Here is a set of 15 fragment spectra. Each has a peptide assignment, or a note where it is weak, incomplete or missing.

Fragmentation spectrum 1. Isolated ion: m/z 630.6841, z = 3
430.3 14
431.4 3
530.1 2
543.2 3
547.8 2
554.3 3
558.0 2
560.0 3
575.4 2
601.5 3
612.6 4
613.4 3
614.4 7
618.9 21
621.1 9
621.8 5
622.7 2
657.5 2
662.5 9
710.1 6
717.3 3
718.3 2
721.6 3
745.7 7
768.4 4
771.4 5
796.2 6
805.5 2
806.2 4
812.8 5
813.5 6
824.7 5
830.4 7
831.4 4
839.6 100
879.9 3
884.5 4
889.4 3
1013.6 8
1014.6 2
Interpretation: IVSTANQVNLKFDEAIK (good)
Fragment annotation: 575.4 y5, 710.1 y12(2+), 745.7 y13(2+), 813.5 b8, 839.6 y15(2+)

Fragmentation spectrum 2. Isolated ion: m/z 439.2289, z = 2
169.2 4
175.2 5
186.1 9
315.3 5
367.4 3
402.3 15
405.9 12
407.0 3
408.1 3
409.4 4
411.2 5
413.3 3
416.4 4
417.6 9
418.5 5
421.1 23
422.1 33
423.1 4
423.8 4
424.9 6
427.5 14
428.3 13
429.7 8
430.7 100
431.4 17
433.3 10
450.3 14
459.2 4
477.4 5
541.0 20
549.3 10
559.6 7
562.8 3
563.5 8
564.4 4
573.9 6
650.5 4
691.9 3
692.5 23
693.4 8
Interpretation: unassigned

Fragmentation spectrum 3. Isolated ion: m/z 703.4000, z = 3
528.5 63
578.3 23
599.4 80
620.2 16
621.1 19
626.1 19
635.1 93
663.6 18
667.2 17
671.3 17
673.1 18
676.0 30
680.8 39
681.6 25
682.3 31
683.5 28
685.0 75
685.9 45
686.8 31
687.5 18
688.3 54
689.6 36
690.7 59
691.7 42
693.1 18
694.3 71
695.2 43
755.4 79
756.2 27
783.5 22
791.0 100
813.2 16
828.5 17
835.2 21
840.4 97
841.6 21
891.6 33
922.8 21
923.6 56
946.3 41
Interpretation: ITLNDKQVGWIGALAPNVAK (good)
Fragment annotation: 528.5 y5, 578.3 b10(2+), 599.4 y6, 626.1 b11-H2O(2+) or y18-H2O(3+), 635.1 b11(2+), 663.6 b12(2+), 755.4 b14(2+), 783.5 y8, 791.0 b15(2+), 840.4 y9, 841.6 y9 M+1, 946.3 b18(2+)

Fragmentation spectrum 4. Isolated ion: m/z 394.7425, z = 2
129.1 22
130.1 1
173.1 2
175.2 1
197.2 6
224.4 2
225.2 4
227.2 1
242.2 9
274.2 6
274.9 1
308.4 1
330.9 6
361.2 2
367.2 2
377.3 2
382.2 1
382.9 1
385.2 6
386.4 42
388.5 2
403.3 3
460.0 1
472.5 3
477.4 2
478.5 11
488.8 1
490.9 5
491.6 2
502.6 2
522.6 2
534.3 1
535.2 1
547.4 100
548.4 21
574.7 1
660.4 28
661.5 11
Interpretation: unknown

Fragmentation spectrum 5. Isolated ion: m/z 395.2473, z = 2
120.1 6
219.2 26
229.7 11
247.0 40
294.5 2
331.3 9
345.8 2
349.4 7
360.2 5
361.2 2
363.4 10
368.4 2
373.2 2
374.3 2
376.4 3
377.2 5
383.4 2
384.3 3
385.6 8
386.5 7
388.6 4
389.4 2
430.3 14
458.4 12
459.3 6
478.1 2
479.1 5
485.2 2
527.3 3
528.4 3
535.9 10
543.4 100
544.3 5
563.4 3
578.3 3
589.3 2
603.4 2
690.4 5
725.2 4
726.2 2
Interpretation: unidentified

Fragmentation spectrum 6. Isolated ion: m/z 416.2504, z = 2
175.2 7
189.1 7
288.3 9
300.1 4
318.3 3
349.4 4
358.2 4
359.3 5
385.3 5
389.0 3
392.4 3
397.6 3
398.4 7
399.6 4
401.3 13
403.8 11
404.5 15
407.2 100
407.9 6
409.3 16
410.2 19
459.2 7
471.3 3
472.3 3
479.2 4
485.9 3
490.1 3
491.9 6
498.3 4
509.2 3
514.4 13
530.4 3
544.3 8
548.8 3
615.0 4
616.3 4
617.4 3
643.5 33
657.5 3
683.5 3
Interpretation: unassigned

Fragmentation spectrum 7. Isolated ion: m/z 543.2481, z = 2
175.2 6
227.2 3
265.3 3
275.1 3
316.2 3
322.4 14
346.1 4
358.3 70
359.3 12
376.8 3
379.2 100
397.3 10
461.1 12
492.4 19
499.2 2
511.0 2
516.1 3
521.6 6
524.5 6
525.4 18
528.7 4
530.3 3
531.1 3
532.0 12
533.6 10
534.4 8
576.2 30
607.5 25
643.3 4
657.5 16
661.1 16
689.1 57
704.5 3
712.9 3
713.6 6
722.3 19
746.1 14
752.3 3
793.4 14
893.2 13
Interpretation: no reliable match

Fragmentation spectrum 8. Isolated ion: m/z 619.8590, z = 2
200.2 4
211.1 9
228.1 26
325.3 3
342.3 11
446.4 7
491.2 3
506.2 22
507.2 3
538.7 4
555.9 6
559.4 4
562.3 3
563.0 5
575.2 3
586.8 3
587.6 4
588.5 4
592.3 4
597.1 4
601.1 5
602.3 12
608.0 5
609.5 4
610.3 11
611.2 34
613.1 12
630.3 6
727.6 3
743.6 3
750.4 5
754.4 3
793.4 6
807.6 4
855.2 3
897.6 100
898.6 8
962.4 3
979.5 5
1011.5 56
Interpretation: none found

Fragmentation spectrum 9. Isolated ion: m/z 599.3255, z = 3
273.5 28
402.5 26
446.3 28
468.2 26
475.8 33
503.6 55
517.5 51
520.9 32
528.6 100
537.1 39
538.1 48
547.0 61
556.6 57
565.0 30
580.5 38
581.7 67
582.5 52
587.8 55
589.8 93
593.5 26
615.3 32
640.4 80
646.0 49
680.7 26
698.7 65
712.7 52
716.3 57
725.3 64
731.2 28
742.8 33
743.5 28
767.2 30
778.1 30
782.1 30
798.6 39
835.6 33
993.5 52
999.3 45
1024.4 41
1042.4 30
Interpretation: not identified

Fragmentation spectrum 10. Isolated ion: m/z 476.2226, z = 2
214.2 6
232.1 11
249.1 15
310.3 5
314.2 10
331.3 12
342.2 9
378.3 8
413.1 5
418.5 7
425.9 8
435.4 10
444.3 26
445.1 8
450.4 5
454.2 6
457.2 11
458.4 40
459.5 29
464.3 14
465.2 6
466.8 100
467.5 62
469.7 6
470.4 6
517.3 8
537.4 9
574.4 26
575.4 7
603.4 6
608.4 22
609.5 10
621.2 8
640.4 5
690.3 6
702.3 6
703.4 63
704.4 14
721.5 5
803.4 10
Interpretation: unidentified

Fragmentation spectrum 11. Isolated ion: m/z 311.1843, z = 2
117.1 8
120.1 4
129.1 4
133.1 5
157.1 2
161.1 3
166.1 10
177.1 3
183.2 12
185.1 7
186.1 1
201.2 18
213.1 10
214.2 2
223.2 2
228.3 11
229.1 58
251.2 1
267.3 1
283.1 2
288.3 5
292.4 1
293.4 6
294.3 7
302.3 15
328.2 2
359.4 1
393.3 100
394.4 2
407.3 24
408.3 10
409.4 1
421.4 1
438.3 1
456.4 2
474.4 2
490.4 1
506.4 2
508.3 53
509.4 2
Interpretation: unassigned

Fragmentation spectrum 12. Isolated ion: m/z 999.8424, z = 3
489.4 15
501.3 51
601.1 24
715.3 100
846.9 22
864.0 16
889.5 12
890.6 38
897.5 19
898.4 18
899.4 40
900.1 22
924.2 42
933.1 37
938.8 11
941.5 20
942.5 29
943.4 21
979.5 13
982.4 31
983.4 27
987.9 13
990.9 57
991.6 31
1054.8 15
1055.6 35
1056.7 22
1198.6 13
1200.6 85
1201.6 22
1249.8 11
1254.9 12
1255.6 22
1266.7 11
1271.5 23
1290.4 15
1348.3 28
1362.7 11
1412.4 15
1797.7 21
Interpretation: no confident match

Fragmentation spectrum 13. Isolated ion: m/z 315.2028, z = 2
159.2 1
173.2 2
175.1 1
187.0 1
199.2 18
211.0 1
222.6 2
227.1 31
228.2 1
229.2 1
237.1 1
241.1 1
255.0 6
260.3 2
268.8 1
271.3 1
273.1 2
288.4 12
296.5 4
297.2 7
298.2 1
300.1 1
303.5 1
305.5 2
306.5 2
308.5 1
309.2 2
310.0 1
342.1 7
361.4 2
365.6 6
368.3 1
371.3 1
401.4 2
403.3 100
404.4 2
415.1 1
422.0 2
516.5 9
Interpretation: unassigned

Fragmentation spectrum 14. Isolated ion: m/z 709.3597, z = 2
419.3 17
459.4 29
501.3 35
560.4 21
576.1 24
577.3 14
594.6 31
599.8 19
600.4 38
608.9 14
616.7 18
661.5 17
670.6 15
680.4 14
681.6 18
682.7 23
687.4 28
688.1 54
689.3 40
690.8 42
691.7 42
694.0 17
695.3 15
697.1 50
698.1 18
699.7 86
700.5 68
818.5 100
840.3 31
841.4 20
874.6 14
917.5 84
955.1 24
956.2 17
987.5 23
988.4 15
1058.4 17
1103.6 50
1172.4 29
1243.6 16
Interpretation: none found

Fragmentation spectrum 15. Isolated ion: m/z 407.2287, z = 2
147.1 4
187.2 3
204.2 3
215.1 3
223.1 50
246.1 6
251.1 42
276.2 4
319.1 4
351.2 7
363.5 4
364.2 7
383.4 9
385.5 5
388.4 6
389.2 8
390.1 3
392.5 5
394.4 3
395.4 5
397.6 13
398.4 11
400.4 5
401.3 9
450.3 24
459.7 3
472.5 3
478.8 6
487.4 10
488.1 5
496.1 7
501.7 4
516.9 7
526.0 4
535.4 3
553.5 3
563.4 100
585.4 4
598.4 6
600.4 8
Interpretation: SYIVFGK (good)
Fragment annotation: 147.1 y1, 187.2 y2-NH3, 204.2 y2, 223.1 a2, 251.1 b2, 351.2 y3, 364.2 b3, 450.3 y4, 563.4 y5

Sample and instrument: The study's record names Bathymodiolus thermophilus and Bathymodiolus azoricus. The enzyme used for digestion was trypsin. Expect fragment mass errors of up to 0.5 m/z.